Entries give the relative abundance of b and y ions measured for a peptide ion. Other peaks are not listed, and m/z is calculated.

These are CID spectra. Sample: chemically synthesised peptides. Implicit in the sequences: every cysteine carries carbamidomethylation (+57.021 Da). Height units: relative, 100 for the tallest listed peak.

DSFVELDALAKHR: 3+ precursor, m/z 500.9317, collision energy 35
```text
175.119; 3 "y1"
203.066; 5 "b2"
220.640; 1 "y3²⁺"
256.159; 1 "y4²⁺"
312.178; 1 "y2"
312.701; 1 "y5²⁺"
348.219; 2 "y6²⁺"
350.135; 6 "b3"
405.733; 5 "y7²⁺"
440.273; 1 "y3"
449.203; 7 "b4"
462.275; 12 "y8²⁺"
511.310; 1 "y4"
526.796; 78 "y9²⁺"
576.330; 100 "y10²⁺"
578.246; 2 "b5"
595.309; 1 "b11²⁺"
624.394; 1 "y5"
649.864; 44 "y11²⁺"
663.838; 1 "b12²⁺"
691.330; 1 "b6"
693.380; 1 "y12²⁺"
695.431; 1 "y6"
806.357; 1 "b7"
810.458; 1 "y7"
877.394; 1 "b8"
923.542; 1 "y8"
990.478; 1 "b9"
1052.585; 1 "y9"
1061.515; 1 "b10"
1189.610; 1 "b11"
```

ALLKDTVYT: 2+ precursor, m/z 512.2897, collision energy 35
```text
185.128; 8 "b2"
283.129; 59 "y2"
298.213; 5 "b3"
371.229; 1 "b7²⁺"
382.197; 3 "y3"
420.229; 2 "y7²⁺"
426.307; 3 "b4"
452.761; 49 "b8²⁺"
476.771; 1 "y8²⁺"
483.245; 1 "y4"
541.334; 1 "b5"
598.272; 3 "y5"
642.382; 6 "b6"
726.367; 9 "y6"
741.451; 100 "b7"
839.451; 30 "y7"
904.514; 81 "b8"
952.535; 1 "y8"
```

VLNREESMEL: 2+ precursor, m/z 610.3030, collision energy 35
```text
213.160; 2 "b2"
261.145; 7 "y2"
327.203; 1 "b3"
371.198; 1 "b6²⁺"
392.185; 5 "y3"
414.714; 1 "b7²⁺"
447.205; 1 "y7²⁺"
479.217; 26 "y4"
480.234; 8 "b8²⁺"
483.304; 4 "b4"
504.227; 1 "y8²⁺"
544.756; 100 "b9²⁺"
560.769; 2 "y9²⁺"
737.302; 1 "y6"
741.389; 16 "b6"
828.421; 8 "b7"
893.403; 1 "y7"
959.461; 32 "b8"
1007.446; 6 "y8"
1088.504; 9 "b9"
1120.530; 1 "y9"
```

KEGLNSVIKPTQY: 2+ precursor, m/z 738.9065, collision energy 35
```text
258.145; 5 "b2"
310.140; 11 "y2"
315.166; 1 "b3"
375.213; 1 "y6²⁺"
411.187; 7 "y3"
421.243; 5 "b8²⁺"
428.250; 5 "b4"
468.263; 1 "y8²⁺"
485.290; 1 "b9²⁺"
508.240; 71 "y4"
525.285; 10 "y9²⁺"
542.293; 10 "b5"
584.340; 6 "b11²⁺"
610.338; 1 "y11²⁺"
629.325; 8 "b6"
636.335; 61 "y5"
648.370; 29 "b12²⁺"
674.859; 2 "y12²⁺"
728.394; 25 "b7"
749.419; 19 "y6"
841.478; 92 "b8"
848.488; 10 "y7"
935.520; 18 "y8"
969.573; 100 "b9"
1049.563; 20 "y9"
1066.625; 3 "b10"
1162.647; 2 "y10"
1167.673; 13 "b11"
1219.668; 15 "y11"
1295.732; 1 "b12"
1348.711; 16 "y12"
```

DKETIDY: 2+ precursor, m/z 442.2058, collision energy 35
```text
182.081; 46 "y1"
244.129; 8 "b2"
294.155; 1 "b5²⁺"
297.108; 73 "y2"
351.669; 8 "b6²⁺"
373.172; 4 "b3"
384.692; 1 "y6²⁺"
410.192; 14 "y3"
474.219; 13 "b4"
511.240; 4 "y4"
587.304; 76 "b5"
640.282; 21 "y5"
702.330; 100 "b6"
768.377; 1 "y6"
```

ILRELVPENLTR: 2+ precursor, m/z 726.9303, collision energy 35
```text
227.175; 6 "b2"
276.167; 5 "y2"
365.198; 4 "y6²⁺"
383.277; 26 "b3"
389.251; 6 "y3"
411.266; 2 "b7²⁺"
414.732; 2 "y7²⁺"
471.274; 3 "y8²⁺"
503.294; 100 "y4"
512.319; 22 "b4"
532.809; 5 "b9²⁺"
589.351; 11 "b10²⁺"
613.846; 32 "y10²⁺"
625.403; 45 "b5"
632.336; 6 "y5"
670.388; 20 "y11²⁺"
724.472; 1 "b6"
729.389; 21 "y6"
821.524; 4 "b7"
828.457; 46 "y7"
941.541; 57 "y8"
950.567; 99 "b8"
1064.610; 21 "b9"
1070.584; 71 "y9"
1177.694; 17 "b10"
1226.685; 1 "y10"
1278.742; 23 "b11"
```